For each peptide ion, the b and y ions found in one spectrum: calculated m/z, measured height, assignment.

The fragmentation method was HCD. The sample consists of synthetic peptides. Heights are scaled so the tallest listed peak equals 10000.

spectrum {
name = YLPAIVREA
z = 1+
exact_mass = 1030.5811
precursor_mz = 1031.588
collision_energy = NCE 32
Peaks
277.15	3660 <b2>
374.21	2561 <b3>
445.24	8169 <b4>
558.33	5977 <b5>
755.44	5488 <y7>
813.50	10000 <b7>
942.54	5122 <b8>
}

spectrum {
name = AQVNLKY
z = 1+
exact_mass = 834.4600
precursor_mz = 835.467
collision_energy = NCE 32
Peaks
182.08	300 <y1>
200.10	10000 <b2>
299.17	4199 <b3>
310.18	4199 <y2>
413.21	4600 <b4>
423.26	1300 <y3>
526.30	3601 <b5>
537.30	1700 <y4>
636.37	1300 <y5>
}

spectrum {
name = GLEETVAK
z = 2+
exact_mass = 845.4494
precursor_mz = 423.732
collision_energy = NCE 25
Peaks
147.11	400 <y1>
171.11	2900 <b2>
218.15	1100 <y2>
300.16	200 <b3>
317.22	300 <y3>
338.68	200 <y6²⁺>
395.22	400 <y7²⁺>
418.27	800 <y4>
530.25	100 <b5>
547.31	2100 <y5>
676.35	10000 <y6>
}

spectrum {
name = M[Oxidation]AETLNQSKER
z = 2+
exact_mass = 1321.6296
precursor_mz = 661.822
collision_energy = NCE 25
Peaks
175.12	6001 <y1>
219.08	5200 <b2>
304.16	3601 <y2>
348.12	6001 <b3>
449.17	2400 <b4>
519.29	2000 <y4>
552.79	4399 <y9²⁺>
647.35	1600 <y5>
761.39	10000 <y6>
804.36	1200 <b7>
874.47	4399 <y7>
975.52	9600 <y8>
1104.56	5200 <y9>
1148.53	1600 <b10>
}

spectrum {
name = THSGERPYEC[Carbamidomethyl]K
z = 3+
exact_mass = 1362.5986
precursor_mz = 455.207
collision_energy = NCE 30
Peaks
147.11	1000 <y1>
239.11	4099 <b2>
307.14	3000 <y2>
326.15	300 <b3>
334.66	900 <b6²⁺>
519.74	1500 <y8²⁺>
529.24	300 <b9²⁺>
563.25	10000 <y9²⁺>
609.25	200 <b10²⁺>
631.78	300 <y10²⁺>
696.30	1200 <y5>
}

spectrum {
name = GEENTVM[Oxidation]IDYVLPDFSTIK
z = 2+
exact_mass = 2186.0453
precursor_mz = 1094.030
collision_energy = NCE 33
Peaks
147.11	500 <y1>
187.07	1000 <b2>
260.20	400 <y2>
316.11	600 <b3>
361.24	700 <y3>
430.16	400 <b4>
448.28	1300 <y4>
531.20	1300 <b5>
595.34	2400 <y5>
630.27	500 <b6>
710.37	400 <y6>
777.31	300 <b7>
807.42	10000 <y7>
890.39	300 <b8>
920.51	4099 <y8>
1005.42	100 <b9>
1019.58	1500 <y9>
1168.48	100 <b10>
1182.64	1500 <y10>
1267.55	200 <b11>
1297.67	2000 <y11>
1410.75	1000 <y12>
1557.79	700 <y13>
1656.86	100 <y14>
}